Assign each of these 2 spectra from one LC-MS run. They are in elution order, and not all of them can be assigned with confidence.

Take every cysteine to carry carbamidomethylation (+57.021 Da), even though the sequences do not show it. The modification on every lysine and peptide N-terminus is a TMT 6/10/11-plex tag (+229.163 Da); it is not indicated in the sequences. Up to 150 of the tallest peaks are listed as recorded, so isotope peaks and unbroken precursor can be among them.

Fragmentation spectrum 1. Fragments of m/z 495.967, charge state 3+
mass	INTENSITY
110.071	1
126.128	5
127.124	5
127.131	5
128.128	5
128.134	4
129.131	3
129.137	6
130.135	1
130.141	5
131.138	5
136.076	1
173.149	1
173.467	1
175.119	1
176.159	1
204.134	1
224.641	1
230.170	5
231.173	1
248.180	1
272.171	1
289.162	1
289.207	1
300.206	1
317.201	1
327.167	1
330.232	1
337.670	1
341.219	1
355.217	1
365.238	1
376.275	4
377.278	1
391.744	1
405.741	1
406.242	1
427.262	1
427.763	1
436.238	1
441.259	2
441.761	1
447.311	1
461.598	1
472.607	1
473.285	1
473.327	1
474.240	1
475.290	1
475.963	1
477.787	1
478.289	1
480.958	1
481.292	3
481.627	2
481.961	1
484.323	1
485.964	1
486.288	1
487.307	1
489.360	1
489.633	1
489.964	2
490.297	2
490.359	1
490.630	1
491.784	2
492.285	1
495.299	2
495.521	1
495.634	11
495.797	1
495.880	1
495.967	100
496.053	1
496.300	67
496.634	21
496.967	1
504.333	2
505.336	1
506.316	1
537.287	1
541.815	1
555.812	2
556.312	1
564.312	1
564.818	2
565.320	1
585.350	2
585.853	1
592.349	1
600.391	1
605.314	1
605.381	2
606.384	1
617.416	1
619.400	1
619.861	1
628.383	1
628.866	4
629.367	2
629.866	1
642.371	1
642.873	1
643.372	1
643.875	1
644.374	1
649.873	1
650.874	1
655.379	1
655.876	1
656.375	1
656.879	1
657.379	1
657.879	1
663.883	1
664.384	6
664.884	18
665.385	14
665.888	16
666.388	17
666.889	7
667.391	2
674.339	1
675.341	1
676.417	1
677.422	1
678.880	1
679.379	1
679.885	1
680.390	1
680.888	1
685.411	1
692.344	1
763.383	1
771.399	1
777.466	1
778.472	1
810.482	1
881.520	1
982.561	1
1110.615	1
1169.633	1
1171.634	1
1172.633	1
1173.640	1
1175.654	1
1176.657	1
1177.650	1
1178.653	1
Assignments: 376.275 = y1 | 355.217 = y3 2+ | 810.482 = y4 | 405.741 = y4 2+ | 506.316 = b2 | 619.400 = b3 | 676.417 = b4 | 777.466 = b5 | 1110.615 = b7 | 365.238 = a1 | 489.964 = precursor-H2O 3+ | 495.967 = precursor 3+ | 136.076 = immonium Y | 230.170 = tag ion | 126.128 = reporter ion | 127.124 = reporter ion | 127.131 = reporter ion | 128.128 = reporter ion | 128.134 = reporter ion | 129.131 = reporter ion | 129.137 = reporter ion | 130.135 = reporter ion | 130.141 = reporter ion | 131.138 = reporter ion | 231.173 = tag ion 13C | 377.278 = y1 13C | 406.242 = y4 2+ 13C | 490.297 = precursor-H2O 3+ 13C | 490.630 = precursor-H2O 3+ 13C2 | 496.300 = precursor 3+ 13C | 496.634 = precursor 3+ 13C2 | 496.967 = precursor 3+ 13C3 | 677.422 = b4 13C | 778.472 = b5 13C
Proposed sequence: YILGTFWK - weak, 40%

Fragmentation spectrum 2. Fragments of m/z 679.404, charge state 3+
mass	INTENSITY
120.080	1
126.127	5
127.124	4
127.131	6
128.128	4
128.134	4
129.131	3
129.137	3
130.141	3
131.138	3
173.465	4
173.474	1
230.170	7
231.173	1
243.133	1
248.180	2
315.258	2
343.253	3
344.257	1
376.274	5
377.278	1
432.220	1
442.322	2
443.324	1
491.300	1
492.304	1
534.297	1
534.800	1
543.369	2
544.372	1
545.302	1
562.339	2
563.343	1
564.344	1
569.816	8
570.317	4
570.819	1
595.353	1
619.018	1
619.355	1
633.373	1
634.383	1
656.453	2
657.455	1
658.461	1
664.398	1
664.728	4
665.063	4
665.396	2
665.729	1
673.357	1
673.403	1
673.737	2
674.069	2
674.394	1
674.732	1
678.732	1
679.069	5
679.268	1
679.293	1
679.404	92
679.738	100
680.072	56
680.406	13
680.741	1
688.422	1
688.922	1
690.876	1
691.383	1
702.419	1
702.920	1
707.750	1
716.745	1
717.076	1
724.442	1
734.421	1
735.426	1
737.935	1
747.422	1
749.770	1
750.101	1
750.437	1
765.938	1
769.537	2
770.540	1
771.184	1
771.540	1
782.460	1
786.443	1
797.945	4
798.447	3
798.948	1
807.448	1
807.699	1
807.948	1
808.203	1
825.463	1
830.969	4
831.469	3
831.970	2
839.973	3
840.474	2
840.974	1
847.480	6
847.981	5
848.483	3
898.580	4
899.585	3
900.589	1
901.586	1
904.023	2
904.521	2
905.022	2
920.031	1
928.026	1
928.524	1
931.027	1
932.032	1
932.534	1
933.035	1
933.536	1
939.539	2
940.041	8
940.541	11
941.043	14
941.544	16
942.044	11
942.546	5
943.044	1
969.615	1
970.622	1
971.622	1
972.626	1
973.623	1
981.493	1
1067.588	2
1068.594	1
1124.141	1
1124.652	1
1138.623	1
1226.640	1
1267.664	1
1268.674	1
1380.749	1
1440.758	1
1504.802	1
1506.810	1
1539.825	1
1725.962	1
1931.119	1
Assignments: none made
Proposed sequence: unassigned

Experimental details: Sample species: Thermochaetoides thermophila. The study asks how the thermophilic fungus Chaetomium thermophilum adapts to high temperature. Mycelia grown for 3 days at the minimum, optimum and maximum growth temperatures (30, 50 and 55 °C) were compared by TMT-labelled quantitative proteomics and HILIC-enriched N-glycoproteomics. Mycelium ground in liquid nitrogen, phenol extraction, trypsin digestion, TMT-10plex labelling, high-pH reversed-phase fractionation; HILIC glycopeptide enrichment with PNGase F deglycosylation; nanoLC-MS/MS data-dependent acquisition on Orbitrap. Sample details: strain: CGMCC 3.17990; material: mycelium; medium: CCM medium; time: 3 days growth; temperature: 30, 50 and 55 °C mixed in one TMT set; fraction: 11. The proteins underwent trypsin digestion. How were the spectra acquired? On Q Exactive Plus, using HCD.